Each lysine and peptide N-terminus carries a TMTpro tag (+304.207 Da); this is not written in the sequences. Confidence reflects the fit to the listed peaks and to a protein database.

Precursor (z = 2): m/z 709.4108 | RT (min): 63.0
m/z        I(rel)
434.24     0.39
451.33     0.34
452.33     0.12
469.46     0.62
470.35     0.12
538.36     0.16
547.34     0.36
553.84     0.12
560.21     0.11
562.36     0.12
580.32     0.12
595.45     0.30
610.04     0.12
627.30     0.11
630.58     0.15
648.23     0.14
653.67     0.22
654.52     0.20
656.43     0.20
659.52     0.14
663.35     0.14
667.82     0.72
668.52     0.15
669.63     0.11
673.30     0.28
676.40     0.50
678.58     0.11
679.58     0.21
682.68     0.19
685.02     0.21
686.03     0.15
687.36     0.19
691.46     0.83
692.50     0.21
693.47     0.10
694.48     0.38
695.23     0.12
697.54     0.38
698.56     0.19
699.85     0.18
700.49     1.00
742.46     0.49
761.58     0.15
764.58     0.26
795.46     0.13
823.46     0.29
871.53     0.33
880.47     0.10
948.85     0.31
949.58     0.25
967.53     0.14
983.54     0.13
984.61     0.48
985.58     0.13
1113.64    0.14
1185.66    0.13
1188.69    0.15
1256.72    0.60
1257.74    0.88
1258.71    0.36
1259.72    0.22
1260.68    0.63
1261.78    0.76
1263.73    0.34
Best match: EIEFGSK (99%)
PTMs: only the fixed ones | Molecular formula: C52[13C]14H106N10[15N]4O19 | Calculated monoisotopic mass: 1416.8110 Da | Mass error: -2.8 ppm | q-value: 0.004 | Order not fixed by the main ion series: none
Annotated peaks: 434.24 [b1], 451.33 [y1], 452.33 [y1+i], 538.36 [y2], 547.34 [b2], 595.45 [y3], 676.40 [b3], 700.49 [precursor-18^2], 742.46 [y4], 795.46 [a4], 823.46 [b4], 871.53 [y5], 880.47 [b5], 949.58 [b6-18], 967.53 [b6], 984.61 [y6], 985.58 [y6+i]

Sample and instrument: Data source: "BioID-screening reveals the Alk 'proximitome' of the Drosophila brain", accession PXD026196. The sample analysed here came from Drosophila melanogaster. Sample conditions: material: larval brain; extract: streptavidin pull-down of biotinylated proteins. Proteins were subjected to digestion with trypsin. Recorded with CID fragmentation (instrument: Orbitrap Fusion Lumos). Fragment masses are of low resolution, good to about 0.5 m/z.